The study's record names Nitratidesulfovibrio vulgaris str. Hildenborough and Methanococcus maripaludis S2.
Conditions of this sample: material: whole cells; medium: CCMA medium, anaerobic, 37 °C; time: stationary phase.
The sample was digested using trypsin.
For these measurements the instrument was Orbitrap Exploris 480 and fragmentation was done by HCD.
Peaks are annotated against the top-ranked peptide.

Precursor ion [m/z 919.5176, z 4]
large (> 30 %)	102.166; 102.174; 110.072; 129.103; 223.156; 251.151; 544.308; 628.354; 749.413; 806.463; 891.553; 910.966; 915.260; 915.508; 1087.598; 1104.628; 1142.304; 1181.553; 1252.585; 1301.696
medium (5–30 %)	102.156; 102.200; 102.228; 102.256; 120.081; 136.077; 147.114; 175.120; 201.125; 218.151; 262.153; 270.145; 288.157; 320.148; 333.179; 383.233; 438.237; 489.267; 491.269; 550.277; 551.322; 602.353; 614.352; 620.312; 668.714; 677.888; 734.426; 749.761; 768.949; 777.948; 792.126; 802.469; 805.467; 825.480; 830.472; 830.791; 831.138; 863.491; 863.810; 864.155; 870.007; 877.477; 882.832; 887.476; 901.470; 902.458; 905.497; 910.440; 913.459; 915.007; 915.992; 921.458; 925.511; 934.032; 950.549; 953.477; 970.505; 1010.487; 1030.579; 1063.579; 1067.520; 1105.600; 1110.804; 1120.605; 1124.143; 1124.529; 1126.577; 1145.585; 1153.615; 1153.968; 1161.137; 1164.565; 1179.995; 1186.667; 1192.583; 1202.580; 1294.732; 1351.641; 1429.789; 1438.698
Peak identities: y1 (147.114), y2 (218.151), y3 (333.179), y5 (489.267), y6 (602.353), y8 (802.469), y10 (1030.579), y12 (1186.667), y13 (1301.696), y14 (1429.789), y22^2 (1161.137), y24^3 (831.138), y25^2 (1294.732), y25^3 (863.491), y32^3 (1142.304), y33^3 (1179.995), b2 (251.151), b8 (950.549), b9 (1087.598), b9^2 (544.308), b11^2 (628.354), b12^2 (677.888), b13^2 (734.426), b14^2 (777.948), b16^2 (870.007), b17^2 (934.032), b18^3 (668.714), b20^3 (749.413), b21^3 (792.126), b22^3 (830.472), b25^3 (925.511), y1-18 (129.103), y2-17 (201.125), b14-18^2 (768.949), b15-18^2 (825.480), a2 (223.156), precursor-18^4 (915.007), precursor-17^4 (915.260), imm(H) (110.072), precursor-17^4+i (915.508)
Best candidate: HIITTRVEHPAVLSLAQHLEKN[Deamidated]GVEVSLLGVDAK
Posterior probability: 98%
Mods: deamidation on N22
Formula: C163H272N46O50
Cleavages seen: 23 of 33
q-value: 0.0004
Protein: Cysteine desulfurase (DVU_0664, Q72EB4)
Protein's organism: Nitratidesulfovibrio vulgaris
Neutral mass: 3674.041 Da
Residues whose order the peaks leave open: I3-E8, L15-A16, L19-E20, G23-V24, S27-L28, G30-V31